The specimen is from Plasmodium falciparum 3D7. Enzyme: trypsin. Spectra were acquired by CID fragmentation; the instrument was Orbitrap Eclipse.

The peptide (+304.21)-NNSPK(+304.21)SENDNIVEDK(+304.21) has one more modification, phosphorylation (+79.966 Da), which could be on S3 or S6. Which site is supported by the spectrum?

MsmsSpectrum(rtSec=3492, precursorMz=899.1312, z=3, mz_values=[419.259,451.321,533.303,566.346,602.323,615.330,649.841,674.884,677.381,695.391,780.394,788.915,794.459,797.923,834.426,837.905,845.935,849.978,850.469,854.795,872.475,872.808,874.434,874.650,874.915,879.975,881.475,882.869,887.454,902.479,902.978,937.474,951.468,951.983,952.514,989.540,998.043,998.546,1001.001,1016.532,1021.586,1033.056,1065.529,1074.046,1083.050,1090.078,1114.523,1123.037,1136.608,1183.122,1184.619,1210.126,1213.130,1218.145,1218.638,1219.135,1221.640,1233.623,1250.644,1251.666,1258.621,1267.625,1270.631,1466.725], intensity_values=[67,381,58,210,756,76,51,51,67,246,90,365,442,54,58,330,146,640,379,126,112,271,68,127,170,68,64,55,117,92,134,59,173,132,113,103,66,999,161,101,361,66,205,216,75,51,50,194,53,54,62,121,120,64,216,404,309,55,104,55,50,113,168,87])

The site is S3, that is, (+304.21)-NNS(+79.97)PK(+304.21)SENDNIVEDK(+304.21). Judged by b5++ at 615.330, y12++ at 998.546 and y10 at 1466.725, the fit is to S3 and not to S6.

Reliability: 99%
Peak identities: 451.321 is y1 | 566.346 is y2 | 695.391 is y3 | 794.459 is y4 | 1021.586 is y6 | 1136.608 is y7 | 1466.725 is y10 | 998.546 is y12++ | 419.259 is b1 | 533.303 is b2 | 615.330 is b5++ | 780.394 is b8++ | 837.905 is b9++ | 951.468 is b11++ | 1001.001 is b12++ | 1065.529 is b13++ | 1123.037 is b14++ | 677.381 is y3-H2O | 1233.623 is y8-NH3 | 989.540 is y12-H2O++ | 1033.056 is y13-H3PO4++ | 1090.078 is y14-H3PO4++ | 602.323 is b3-H3PO4 | 649.841 is b6-H2O++ | 788.915 is b9-H3PO4++ | 845.935 is b10-H3PO4++ | 902.479 is b11-H3PO4++ | 1016.532 is b13-H3PO4++ | 1074.046 is b14-H3PO4++ | 1114.523 is b14-NH3++ | 902.978 is b11-H3PO4++ M+1